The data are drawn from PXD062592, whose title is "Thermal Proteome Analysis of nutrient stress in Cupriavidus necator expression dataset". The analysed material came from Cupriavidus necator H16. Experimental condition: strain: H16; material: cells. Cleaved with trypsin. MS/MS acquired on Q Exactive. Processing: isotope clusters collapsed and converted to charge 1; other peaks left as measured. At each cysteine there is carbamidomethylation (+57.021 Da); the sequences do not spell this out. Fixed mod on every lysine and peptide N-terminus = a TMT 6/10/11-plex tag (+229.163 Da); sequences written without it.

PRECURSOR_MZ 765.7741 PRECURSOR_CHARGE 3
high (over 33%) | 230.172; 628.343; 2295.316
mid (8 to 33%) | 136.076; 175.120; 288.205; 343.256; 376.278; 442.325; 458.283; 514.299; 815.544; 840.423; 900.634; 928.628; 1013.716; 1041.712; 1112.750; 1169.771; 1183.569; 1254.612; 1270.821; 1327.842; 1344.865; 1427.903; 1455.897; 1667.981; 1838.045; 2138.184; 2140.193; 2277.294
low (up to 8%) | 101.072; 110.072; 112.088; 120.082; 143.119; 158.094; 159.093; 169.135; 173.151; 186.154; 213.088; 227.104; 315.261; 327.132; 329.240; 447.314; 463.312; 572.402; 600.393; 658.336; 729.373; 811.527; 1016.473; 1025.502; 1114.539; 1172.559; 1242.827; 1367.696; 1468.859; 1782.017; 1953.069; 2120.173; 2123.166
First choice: LDKLIAGTGQPDNPELR (near certain)
Mods: only the fixed ones
Elemental formula: C95[13C]8H173N25[15N]2O31
Mass error: +0.2 ppm
Explained intensity: 73%
Cleavages seen: 14 of 16
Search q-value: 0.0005
From protein: peptidylprolyl isomerase (H16_A1514, Q0KBH5)
Residues: 39-55
Measured neutral mass: 2294.300 Da
Assigned peaks: imm. Q at 101.072, imm. R-17 at 112.088, y1-17 at 158.094, y1 at 175.120, int PD at 213.088, int PE at 227.104, intact tag at 230.172, y2 at 288.205, a1 at 315.261, int PDN at 327.132, b1 at 343.256, b2 at 458.283, y4 at 514.299, y5 at 628.343, b3 at 815.544, y7 at 840.423, a4 at 900.634, b4 at 928.628, a5 at 1013.716, y9 at 1025.502, b5 at 1041.712, b6 at 1112.750, b7 at 1169.771, y11 at 1183.569, a8 at 1242.827, y12 at 1254.612, b8 at 1270.821, b9 at 1327.842, y13 at 1367.696, a10 at 1427.903, b10 at 1455.897, b12 at 1667.981, b13 at 1782.017, y15 at 1838.045, y16 at 1953.069, prec at 2295.316